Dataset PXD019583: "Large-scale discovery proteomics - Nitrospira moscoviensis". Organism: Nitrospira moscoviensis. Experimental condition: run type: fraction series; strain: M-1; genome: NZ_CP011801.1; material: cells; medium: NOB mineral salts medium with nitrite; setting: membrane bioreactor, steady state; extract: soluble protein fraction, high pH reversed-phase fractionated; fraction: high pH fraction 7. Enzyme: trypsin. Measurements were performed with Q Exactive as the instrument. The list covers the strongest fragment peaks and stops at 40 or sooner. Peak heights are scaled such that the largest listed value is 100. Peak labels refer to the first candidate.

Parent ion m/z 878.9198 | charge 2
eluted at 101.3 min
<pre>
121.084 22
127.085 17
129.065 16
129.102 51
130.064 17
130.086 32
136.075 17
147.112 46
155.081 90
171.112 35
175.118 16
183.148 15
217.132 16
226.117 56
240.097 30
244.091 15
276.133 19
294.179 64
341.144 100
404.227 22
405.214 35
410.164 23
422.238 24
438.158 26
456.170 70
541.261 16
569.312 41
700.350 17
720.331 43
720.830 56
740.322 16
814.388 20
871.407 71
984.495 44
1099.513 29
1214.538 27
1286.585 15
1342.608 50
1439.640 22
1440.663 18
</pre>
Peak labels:
ion	m/z
y1 +K	147.112
y2 +F	294.179
y3 +Q	422.238
y4 +F	569.312
y5 +M	700.350
y6 +N	814.388
y7 +G	871.407
y8 +L	984.495
y9 +D	1099.513
y10 +D	1214.538
y12 +GA	1342.608
y13 +P	1439.640
y13²⁺	720.331
b2 +LG	171.112
y1-H2O	129.102
y1-NH3	130.086
y3-H2O	404.227
y3-NH3	405.214
y9-H2O²⁺	541.261
int PG-CO	127.085
int GA	129.065
int PG	155.081
int PGA	226.117
int GAD	244.091
int FQ	276.133
int PGAD	341.144
int PGADD	456.170
y13²⁺+i	720.830
Sequences that fit:
1. LGFPGADDLGNMFQFK | 0.99
Modifications: none
Elemental formula: C81H117N19O23S
Theoretical neutral mass: 1755.8290 Da
Intensity explained: 83%
Backbone bonds with an ion: 13 of 15
Species: Nitrospira moscoviensis
Measured neutral mass: 1755.825 Da